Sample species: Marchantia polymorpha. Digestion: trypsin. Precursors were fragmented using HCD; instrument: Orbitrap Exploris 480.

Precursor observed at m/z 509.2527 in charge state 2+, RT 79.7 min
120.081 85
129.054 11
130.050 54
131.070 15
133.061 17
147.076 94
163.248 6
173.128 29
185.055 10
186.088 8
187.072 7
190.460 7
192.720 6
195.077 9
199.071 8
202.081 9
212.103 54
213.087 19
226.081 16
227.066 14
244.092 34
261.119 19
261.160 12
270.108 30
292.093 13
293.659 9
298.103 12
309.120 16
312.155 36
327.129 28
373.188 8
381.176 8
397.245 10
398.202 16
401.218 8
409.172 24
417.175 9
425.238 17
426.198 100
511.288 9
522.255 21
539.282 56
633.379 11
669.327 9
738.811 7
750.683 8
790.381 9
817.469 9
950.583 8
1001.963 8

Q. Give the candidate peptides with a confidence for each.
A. NPDVIFANQ
Assignment confidence: 0.99

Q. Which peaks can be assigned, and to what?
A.
  120.08 imm(F)
  130.05 y1-NH3
  147.08 y1
  186.09 AN internal
  195.08 b2-NH3
  212.10 b2
  213.09 PD internal
  244.09 y2-NH3
  261.12 y2
  261.16 IF internal
  309.12 b3-H2O
  312.16 PDV internal
  327.13 b3
  398.20 a4
  409.17 b4-NH3
  425.24 PDVI internal
  426.20 b4
  511.29 a5
  522.26 b5-NH3
  539.28 b5
  669.33 b6-NH3

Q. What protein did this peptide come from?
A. LysM domain-containing protein (AXG93_4448s1050, A0A176VD03), residues 1747 to 1755.

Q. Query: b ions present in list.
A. b2, b3, b4 and b5.